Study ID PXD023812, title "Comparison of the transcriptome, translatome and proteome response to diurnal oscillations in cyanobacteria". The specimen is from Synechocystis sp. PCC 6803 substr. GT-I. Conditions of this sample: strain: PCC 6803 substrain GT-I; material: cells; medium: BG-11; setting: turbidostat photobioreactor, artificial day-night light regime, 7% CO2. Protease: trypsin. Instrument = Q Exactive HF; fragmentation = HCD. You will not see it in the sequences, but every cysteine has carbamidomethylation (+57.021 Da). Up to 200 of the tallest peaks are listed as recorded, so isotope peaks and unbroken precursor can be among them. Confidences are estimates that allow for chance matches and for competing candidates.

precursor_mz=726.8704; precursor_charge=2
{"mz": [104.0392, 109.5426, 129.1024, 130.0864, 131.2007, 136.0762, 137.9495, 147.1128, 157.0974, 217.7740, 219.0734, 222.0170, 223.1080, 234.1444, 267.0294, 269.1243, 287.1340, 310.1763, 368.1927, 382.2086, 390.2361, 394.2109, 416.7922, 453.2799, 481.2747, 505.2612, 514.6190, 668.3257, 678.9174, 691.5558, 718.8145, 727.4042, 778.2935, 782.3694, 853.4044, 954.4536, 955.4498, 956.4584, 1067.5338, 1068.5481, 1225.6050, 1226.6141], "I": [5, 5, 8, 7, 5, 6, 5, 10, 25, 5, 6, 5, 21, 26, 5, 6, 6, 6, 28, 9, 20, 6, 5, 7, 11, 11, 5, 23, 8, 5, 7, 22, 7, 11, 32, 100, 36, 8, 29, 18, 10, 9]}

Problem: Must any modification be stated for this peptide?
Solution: None.

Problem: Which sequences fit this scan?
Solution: VGAGTITANYDGVSK - 99%

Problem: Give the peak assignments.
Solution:
129.1024,a(2)
130.0864,y(1)-NH3
136.0762,Imm-Y
147.1128,y(1)
157.0974,b(2)
234.1444,y(2)
269.1243,TAN-H2O internal
287.1340,TAN internal
368.1927,b(5)-H2O
390.2361,y(4)
481.2747,b(6)-H2O
505.2612,y(5)
668.3257,y(6)
782.3694,y(7)
853.4044,y(8)
954.4536,y(9)
955.4498,y(9) isotope
956.4584,y(9) 2nd isotope
1067.5338,y(10)
1225.6050,y(12)
1226.6141,y(12) isotope

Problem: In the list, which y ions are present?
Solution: y1, y2, y4, y5, y6, y7, y8, y9, y10 and y12.

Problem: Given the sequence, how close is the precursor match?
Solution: The mass error is +0.4 ppm, as the calculated m/z is 726.8701.